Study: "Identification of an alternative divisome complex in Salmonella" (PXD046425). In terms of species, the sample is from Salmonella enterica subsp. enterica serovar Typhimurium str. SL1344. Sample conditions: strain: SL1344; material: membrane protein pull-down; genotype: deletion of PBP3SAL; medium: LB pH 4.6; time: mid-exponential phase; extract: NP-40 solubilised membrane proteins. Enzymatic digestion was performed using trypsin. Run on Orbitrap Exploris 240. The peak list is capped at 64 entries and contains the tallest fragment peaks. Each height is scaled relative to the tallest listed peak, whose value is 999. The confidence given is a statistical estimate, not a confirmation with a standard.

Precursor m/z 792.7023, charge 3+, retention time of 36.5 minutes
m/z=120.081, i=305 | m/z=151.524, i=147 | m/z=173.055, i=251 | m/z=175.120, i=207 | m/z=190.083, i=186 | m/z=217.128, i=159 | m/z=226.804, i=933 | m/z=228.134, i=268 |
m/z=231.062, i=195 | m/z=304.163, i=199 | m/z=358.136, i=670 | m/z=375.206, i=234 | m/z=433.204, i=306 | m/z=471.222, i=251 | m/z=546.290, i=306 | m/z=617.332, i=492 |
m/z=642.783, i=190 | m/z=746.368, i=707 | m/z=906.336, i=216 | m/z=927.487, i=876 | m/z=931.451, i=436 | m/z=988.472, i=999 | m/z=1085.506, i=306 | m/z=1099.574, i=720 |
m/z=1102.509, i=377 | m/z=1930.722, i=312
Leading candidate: NDQLFAEIDDLNGGQEAIEER
Match confidence: almost certain, 99%
Could also be: none
Modifications: none | Molecular formula: C99H154N28O40 | Theoretical neutral mass: 2375.0877 Da | Precursor error: -1.1 ppm | Intensity explained: 59% | Precursor neutral mass: 2375.085 Da
Peaks accounted for: 175.120 (y1), 304.163 (y2), 433.204 (y3), 546.290 (y4), 617.332 (y5), 746.368 (y6), 988.472 (y9), 1102.509 (y10), 358.136 (b3), 471.222 (b4), 931.451 (b8), 1085.506 (y10-NH3), 228.134 (internal LN), 231.062 (internal DD), 120.081 (imm F)